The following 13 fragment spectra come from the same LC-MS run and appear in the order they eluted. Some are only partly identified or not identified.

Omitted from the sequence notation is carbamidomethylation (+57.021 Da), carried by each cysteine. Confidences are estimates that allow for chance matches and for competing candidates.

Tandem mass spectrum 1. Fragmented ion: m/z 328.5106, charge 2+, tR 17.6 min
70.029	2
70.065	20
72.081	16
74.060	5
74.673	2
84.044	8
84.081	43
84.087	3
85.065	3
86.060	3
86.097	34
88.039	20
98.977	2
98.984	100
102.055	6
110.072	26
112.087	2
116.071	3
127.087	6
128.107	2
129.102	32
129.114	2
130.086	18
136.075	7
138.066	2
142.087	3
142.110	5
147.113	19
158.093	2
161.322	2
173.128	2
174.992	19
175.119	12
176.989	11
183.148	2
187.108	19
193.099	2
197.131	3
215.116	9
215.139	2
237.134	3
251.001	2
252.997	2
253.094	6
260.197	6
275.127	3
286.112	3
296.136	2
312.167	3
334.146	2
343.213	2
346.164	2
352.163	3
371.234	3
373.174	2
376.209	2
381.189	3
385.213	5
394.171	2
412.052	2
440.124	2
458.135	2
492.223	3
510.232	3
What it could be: no reliable match

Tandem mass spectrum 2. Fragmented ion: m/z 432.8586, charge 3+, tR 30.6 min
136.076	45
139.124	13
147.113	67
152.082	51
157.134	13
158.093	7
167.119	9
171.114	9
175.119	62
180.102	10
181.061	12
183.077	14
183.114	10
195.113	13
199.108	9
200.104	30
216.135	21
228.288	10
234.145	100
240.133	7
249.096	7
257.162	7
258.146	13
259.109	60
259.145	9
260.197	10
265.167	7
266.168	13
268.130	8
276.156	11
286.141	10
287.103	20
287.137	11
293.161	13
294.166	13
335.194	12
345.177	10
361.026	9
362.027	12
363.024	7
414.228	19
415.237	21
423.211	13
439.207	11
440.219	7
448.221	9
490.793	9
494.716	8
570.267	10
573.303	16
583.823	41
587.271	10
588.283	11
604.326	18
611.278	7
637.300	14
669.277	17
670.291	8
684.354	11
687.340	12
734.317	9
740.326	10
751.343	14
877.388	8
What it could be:
1. GSFQHEYTGDR: fair
Fragment matches:
* 136.076 = immonium Y
* 158.093 = y1-NH3
* 175.119 = y1
* 448.221 = y4
* 494.716 = y8-NH3++
* 611.278 = y5
* 669.277 = b6-NH3
* 740.326 = y6
* 877.388 = y7

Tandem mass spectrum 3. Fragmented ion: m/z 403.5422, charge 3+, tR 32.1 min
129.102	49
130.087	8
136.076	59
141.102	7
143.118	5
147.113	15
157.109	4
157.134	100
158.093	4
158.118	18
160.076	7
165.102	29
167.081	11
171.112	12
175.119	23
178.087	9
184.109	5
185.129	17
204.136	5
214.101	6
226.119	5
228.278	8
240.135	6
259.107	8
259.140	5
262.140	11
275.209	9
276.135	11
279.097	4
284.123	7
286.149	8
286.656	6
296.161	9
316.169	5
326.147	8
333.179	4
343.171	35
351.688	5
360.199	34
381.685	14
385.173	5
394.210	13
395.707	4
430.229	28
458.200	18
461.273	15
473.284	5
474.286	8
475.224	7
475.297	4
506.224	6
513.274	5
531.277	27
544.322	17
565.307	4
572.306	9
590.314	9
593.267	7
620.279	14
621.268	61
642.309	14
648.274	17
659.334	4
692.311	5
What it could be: unknown

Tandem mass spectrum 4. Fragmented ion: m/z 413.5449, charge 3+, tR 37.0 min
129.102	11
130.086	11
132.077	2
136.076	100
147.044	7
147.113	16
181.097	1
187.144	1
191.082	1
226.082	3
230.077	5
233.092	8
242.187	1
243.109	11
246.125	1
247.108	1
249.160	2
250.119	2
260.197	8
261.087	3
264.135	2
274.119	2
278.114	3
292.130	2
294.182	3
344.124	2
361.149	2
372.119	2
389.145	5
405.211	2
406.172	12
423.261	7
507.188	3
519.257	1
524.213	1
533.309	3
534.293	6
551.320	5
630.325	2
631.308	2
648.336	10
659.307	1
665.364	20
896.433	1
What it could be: no peptide assigned

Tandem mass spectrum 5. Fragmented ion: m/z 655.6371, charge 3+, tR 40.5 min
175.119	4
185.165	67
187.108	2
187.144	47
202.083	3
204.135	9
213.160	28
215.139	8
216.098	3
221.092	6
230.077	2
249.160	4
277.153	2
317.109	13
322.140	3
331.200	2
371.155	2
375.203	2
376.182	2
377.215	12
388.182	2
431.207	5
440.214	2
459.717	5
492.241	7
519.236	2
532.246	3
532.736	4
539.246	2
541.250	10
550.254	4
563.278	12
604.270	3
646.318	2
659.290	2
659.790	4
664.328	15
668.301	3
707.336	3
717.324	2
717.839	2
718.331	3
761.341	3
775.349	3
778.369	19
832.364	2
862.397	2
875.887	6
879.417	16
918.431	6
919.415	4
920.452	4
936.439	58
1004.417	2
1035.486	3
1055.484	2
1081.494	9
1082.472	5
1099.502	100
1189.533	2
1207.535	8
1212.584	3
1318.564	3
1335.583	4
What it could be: no confident match

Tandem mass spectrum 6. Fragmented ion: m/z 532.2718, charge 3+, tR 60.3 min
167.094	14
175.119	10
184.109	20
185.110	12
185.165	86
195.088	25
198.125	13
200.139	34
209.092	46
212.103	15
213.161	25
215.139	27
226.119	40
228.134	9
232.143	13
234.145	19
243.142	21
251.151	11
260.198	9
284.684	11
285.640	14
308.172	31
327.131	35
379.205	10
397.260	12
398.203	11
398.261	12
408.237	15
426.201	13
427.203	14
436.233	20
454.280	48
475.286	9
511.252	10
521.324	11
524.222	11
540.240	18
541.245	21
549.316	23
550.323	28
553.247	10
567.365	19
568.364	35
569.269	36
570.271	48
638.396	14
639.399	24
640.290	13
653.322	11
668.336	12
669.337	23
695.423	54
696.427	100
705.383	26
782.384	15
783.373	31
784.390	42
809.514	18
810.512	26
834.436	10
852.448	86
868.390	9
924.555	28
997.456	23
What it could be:
1. IENLKEEVENYSK: tentative
Fragment matches:
* 215.139 = a2
* 234.145 = y2
* 379.205 = y3-H2O
* 426.201 = y7-NH3++
* 511.252 = y4
* 640.290 = y5
* 668.336 = y11-NH3++
* 868.390 = y7
* 997.456 = y8

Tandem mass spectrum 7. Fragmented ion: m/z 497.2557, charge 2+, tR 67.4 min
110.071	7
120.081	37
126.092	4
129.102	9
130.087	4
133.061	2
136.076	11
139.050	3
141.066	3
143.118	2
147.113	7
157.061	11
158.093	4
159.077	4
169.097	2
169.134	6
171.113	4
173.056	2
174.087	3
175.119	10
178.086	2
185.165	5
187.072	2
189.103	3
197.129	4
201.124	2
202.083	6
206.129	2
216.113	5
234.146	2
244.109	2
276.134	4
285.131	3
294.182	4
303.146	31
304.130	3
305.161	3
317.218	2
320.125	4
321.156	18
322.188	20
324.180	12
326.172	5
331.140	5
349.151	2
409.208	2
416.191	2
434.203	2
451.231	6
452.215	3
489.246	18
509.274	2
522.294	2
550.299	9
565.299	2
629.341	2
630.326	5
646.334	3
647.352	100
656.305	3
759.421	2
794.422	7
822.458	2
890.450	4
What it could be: unassigned

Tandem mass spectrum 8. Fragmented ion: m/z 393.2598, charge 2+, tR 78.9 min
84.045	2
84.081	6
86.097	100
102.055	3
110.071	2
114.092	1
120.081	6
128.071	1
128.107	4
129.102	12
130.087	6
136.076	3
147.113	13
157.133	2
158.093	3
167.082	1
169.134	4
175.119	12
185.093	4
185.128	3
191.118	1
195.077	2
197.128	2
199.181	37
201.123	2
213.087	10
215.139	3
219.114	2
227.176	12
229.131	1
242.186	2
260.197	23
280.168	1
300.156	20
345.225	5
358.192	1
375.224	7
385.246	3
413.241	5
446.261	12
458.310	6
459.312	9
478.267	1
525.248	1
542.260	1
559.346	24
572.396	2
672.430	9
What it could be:
1. LLIADLK: firm
Modifications: none
Calculated monoisotopic mass: 784.5058 Da
Bonds covered: 6 of 6
Order taken from the database: none
Fragment matches:
* 84.081 = immonium K-NH3
* 86.097 = immonium L/I
* 129.102 = y1-H2O
* 130.087 = y1-NH3
* 147.113 = y1
* 157.133 = IA-CO internal
* 185.128 = IA internal
* 199.181 = a2
* 227.176 = b2
* 242.186 = y2-H2O
* 260.197 = y2
* 300.156 = IAD internal
* 375.224 = y3
* 413.241 = LIAD internal
* 446.261 = y4
* 559.346 = y5
* 672.430 = y6

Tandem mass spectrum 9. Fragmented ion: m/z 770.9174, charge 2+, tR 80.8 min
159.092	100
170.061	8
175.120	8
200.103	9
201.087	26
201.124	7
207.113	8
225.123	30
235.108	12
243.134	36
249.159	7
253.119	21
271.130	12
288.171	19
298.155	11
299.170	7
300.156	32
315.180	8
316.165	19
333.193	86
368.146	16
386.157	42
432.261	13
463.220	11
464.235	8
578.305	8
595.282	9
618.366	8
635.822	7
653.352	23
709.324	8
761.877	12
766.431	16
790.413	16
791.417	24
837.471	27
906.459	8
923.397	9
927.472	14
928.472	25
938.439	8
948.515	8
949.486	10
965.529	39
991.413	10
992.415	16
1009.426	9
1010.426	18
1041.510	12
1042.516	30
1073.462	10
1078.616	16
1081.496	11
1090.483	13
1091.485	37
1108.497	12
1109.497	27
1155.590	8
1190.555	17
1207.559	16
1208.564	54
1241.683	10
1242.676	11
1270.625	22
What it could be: unknown

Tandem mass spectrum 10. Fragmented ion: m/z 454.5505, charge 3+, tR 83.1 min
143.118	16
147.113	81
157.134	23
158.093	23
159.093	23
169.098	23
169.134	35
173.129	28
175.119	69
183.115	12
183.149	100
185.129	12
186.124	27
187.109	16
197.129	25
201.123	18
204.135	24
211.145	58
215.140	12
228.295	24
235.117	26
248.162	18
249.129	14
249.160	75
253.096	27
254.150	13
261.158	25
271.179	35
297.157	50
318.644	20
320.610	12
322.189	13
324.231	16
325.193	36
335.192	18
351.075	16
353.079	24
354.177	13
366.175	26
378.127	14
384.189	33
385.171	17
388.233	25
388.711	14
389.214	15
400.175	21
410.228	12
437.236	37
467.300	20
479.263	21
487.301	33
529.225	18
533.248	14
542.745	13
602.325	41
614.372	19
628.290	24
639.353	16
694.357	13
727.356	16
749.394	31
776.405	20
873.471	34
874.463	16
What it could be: unassigned
Seems to contain ions of: AGKPIFFDVNVR, charge 3, m/z 454.92; its peaks: y1 175.119, y3 388.233, b5 467.300, y4 487.301, y5 602.325, y6 749.394

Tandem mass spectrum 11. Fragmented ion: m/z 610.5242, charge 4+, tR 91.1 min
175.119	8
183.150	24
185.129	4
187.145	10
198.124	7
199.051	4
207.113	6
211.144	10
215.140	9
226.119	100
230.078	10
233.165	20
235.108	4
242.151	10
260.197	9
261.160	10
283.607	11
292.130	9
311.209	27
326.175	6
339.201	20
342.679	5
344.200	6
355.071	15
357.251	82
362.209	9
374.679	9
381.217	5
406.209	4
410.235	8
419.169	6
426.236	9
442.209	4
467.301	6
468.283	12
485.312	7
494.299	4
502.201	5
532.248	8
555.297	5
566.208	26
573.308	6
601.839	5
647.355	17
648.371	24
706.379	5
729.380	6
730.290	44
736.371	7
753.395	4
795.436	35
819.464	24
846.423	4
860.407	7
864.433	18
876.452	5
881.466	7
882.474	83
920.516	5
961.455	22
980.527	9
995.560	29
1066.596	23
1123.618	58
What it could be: not identified

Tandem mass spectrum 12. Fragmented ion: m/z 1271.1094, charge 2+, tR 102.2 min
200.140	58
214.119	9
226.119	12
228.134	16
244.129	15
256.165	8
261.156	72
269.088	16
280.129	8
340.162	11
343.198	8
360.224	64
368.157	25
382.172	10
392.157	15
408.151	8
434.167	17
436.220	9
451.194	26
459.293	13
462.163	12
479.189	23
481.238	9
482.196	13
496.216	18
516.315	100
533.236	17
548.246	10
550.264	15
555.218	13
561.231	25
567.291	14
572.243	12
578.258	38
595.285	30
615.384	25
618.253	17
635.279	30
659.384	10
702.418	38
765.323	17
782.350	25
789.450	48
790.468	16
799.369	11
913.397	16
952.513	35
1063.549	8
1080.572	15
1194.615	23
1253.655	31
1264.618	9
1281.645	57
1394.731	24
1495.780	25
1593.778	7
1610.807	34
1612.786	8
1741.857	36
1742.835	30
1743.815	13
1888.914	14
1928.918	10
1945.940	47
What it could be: none found

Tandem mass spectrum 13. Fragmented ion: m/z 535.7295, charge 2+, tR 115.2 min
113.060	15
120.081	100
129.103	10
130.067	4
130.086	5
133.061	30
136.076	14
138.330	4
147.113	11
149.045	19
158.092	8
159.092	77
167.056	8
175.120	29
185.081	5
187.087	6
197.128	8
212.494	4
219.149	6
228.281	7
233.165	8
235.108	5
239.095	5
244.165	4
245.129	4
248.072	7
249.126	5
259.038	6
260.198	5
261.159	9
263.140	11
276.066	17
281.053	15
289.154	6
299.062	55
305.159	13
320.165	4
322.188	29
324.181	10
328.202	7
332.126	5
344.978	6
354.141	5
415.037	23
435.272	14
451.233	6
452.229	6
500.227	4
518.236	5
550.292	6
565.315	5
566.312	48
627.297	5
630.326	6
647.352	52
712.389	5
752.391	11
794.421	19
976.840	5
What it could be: unassigned

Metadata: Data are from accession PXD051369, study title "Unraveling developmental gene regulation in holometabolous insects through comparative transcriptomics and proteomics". Origin (species): Bombyx mori. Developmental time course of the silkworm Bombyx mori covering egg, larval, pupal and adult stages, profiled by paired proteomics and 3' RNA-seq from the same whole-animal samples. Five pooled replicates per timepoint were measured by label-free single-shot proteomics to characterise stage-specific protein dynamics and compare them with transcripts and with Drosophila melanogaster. Experimental condition: material: whole animal; time: egg, freshly laid (white); stage: egg. Digest: trypsin. Fragmentation by HCD; spectra measured on Orbitrap Exploris 480.